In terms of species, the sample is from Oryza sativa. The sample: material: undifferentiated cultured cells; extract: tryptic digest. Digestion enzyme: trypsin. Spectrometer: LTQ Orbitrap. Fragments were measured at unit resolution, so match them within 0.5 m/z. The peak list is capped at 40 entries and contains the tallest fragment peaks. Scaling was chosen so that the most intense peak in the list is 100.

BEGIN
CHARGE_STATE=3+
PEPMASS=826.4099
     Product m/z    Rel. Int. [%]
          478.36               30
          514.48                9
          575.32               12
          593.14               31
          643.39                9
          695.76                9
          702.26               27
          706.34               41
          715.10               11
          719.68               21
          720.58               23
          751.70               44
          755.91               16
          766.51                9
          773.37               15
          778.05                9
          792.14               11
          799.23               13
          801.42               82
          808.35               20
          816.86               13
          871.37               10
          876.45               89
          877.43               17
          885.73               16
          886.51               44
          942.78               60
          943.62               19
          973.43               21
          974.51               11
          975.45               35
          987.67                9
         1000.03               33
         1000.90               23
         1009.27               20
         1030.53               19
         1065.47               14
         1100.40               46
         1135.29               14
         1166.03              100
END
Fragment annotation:
b(22)++	1166.03
y(8)	876.45
b(15)++	801.42
b(18)++	942.78
b(21)++	1100.40
b(17)++	886.51
b(14)++	751.70
y(6)	706.34
y(9)	975.45
y(5)	593.14
y(4)	478.36
b(13)++	702.26
b(9)	973.43
y(8) 13C	877.43
b(20)++	1065.47
b(5)	575.32
b(9) 13C	974.51
Potential peptides: {"EAMDKGELVSDDLVVGIIDEAMK": 0.99}
Modified residues: none
Chemical formula: C105H177N25O39S2
Monoisotopic mass: 2476.2077 Da
Precursor error: +0.1 ppm
Explained intensity: 67%
Backbone bonds with an ion: 11 of 22
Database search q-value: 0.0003
Measured neutral mass: 2476.208 Da
Order taken from the database: E1-K5, G6-V9, S10-L13, G16-I17